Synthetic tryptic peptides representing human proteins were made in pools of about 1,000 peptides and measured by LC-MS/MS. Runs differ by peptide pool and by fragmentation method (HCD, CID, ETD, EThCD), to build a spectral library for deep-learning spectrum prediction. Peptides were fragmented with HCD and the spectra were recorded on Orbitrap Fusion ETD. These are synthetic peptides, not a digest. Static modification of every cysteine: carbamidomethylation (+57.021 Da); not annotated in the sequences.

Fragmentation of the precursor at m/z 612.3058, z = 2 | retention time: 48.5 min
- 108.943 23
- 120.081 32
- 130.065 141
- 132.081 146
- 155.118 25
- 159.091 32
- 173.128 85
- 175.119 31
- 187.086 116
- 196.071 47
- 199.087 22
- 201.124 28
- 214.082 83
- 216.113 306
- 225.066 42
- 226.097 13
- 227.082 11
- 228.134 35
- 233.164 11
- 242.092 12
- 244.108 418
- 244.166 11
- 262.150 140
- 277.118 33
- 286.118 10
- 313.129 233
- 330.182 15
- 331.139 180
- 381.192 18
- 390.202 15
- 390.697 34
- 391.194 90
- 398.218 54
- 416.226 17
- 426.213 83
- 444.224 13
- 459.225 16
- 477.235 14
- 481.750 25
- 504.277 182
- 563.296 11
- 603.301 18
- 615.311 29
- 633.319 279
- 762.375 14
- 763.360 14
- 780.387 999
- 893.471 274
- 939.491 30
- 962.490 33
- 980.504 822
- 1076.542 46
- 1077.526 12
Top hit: GWSIFELESR
Estimated confidence: secure, 99%
Other candidates: none close
Formula: C56H82N14O17; Calculated mass: 1222.5982 Da; Error: -1.0 ppm; Share of listed intensity explained: 82%; Cleavages seen: 8 of 9
Assigned peaks:
| m/z | ion |
|---|---|
| 175.119 | y1 |
| 262.150 | y2 |
| 391.194 | y3 |
| 504.277 | y4 |
| 633.319 | y5 |
| 780.387 | y6 |
| 390.697 | y6++ |
| 893.471 | y7 |
| 980.504 | y8 |
| 244.108 | b2 |
| 331.139 | b3 |
| 444.224 | b4 |
| 615.311 | y5-H2O |
| 762.375 | y6-H2O |
| 763.360 | y6-NH3 |
| 481.750 | y8-H2O++ |
| 226.097 | b2-H2O |
| 313.129 | b3-H2O |
| 426.213 | b4-H2O |
| 216.113 | a2 |
| 416.226 | a4 |
| 603.301 | parent-H2O++ |
| 173.128 | SI-CO internal |
| 201.124 | SI internal |
| 277.118 | FE internal |
| 390.202 | IFE internal |
| 477.235 | SIFE internal |
| 120.081 | imm F |
| 159.091 | imm W |